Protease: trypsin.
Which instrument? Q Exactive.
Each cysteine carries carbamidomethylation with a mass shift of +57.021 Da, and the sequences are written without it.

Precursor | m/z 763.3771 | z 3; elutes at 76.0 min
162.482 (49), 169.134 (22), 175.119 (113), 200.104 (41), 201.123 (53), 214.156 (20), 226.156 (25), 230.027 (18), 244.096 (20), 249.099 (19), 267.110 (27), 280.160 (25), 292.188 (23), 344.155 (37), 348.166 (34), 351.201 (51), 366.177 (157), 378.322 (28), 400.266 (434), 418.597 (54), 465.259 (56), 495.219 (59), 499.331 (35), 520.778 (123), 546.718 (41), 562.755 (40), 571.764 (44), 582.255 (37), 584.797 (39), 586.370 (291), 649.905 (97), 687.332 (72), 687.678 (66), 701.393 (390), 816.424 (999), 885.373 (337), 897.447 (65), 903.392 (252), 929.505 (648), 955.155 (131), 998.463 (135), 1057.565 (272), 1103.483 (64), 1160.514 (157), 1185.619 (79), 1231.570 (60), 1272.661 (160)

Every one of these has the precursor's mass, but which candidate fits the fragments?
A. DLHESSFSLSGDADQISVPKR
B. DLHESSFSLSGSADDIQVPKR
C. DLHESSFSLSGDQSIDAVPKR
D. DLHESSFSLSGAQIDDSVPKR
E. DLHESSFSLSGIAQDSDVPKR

Option: D; peptide: DLHESSFSLSGAQIDDSVPKR. Matched ions (b and y): 13 for A, 12 for B, 12 for C, 20 for D and 15 for E.

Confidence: confident
Marked peaks: y1 = 175.119, int AQ = 200.104, a2 = 201.123, int PK = 226.156, int HE-H2O = 249.099, int HE = 267.110, int SGAQ = 344.155, b3-H2O = 348.166, y6(2+) = 351.201, b3 = 366.177, y3 = 400.266, y8(2+) = 465.259, b4 = 495.219, y4 = 499.331, y9-NH3(2+) = 520.778, b11-H2O(2+) = 571.764, b5 = 582.255, y11-NH3(2+) = 584.797, y5 = 586.370, y6 = 701.393, y7 = 816.424, b8-H2O = 885.373, y17(2+) = 897.447, b8 = 903.392, y8 = 929.505, b9-H2O = 998.463, y9 = 1057.565, b10 = 1103.483, b11 = 1160.514, y11 = 1185.619, b12 = 1231.570, y12 = 1272.661